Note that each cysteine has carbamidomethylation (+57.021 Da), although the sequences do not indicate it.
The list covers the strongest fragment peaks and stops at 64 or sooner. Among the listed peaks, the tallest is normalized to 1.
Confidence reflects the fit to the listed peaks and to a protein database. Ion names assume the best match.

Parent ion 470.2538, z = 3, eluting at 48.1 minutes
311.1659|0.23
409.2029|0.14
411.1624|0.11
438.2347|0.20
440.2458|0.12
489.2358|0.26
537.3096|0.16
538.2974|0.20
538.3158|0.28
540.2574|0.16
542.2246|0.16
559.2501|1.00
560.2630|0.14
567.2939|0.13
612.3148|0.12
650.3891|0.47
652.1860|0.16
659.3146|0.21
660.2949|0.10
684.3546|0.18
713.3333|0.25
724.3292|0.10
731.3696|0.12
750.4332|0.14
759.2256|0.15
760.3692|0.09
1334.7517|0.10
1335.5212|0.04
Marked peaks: 438.2347 y4, 537.3096 y5 +V, 650.3891 y6 +I, 559.2501 b5, 542.2246 b5-NH3
Candidates, best first:
- REGTDVTIVSFGK | strong
Calculated monoisotopic mass: 1407.7358 Da
Precursor mass error: +2.7 ppm
Intensity explained: 36%
Measured neutral mass: 1407.740 Da
Order not shown by the fragments: R1-D5, V6-T7, S10-K13

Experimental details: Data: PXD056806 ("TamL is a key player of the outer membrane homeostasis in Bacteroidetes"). In terms of species, the sample is from Flavobacterium johnsoniae. Sample conditions: medium: CYE medium. Protein digestion was performed with trypsin. Instrument used: timsTOF Pro.